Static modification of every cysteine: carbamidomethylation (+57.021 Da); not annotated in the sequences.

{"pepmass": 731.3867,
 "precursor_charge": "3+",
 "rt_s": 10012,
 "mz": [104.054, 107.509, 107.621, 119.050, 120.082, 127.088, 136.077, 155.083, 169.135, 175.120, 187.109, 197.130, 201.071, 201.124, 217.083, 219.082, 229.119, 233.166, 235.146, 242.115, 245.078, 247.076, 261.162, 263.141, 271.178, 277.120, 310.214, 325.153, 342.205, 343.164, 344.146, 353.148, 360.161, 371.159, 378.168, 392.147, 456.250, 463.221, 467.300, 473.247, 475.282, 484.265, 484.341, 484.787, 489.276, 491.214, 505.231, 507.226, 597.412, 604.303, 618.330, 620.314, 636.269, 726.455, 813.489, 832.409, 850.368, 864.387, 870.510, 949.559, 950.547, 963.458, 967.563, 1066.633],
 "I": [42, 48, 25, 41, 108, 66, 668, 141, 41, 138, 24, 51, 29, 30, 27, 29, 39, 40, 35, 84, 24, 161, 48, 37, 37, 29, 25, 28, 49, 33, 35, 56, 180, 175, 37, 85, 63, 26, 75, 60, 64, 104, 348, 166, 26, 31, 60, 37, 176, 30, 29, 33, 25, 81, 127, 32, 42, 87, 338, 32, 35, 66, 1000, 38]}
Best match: MDILFEDVYVPGSEIPVLR
Estimated probability: 99%
Other possibilities: none
Modified residues: none
Chemical formula: C101H158N22O30S
Error: +6.7 ppm
Explained intensity: 80%
Backbone bonds with an ion: 13 of 18
Protein: Pyruvate dehydrogenase E1 component subunit alpha (PDA1, Q5A0Z9)
Protein's organism: Candida albicans
Neutral mass: 2191.138 Da
Order not shown by the fragments: M1-D2, E6-D7, I15-L18
Fragment assignments: y1 = 175.12, y5 = 597.41, y6 = 726.46, y7 = 813.49, y8 = 870.51, y9 = 967.56, y10 = 1066.63, b2 = 247.08, b3 = 360.16, b4 = 473.25, b5 = 620.31, b7 = 864.39, b8 = 963.46, y2-NH3 = 271.18, y4-NH3 = 467.30, y9-H2O = 949.56, y9-H2O 2+ = 475.28, a2 = 219.08, int(PG-CO) = 127.09, int(PG) = 155.08, int(VP-CO) = 169.14, int(VP) = 197.13, int(DI-CO) = 201.12, int(SE) = 217.08, int(DI) = 229.12, int(LF-CO) = 233.17, int(VY-CO) = 235.15, int(PGS) = 242.12, int(ED) = 245.08, int(LF) = 261.16, int(VY) = 263.14, int(FE) = 277.12, int(IPV) = 310.21, int(DIL) = 342.21, int(EDV) = 344.15, int(PGSE) = 371.16, int(DVY) = 378.17, int(FED) = 392.15, int(DILF) = 489.28, int(FEDV) = 491.21, int(LFED) = 505.23, imm M = 104.05, imm F = 120.08, imm Y = 136.08

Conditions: Species sampled: Candida albicans. Sample conditions: material: isolated mitochondria; extract: FASP trypsin digest. The protease used was trypsin. Instrument = LTQ Orbitrap Elite; fragmentation = HCD.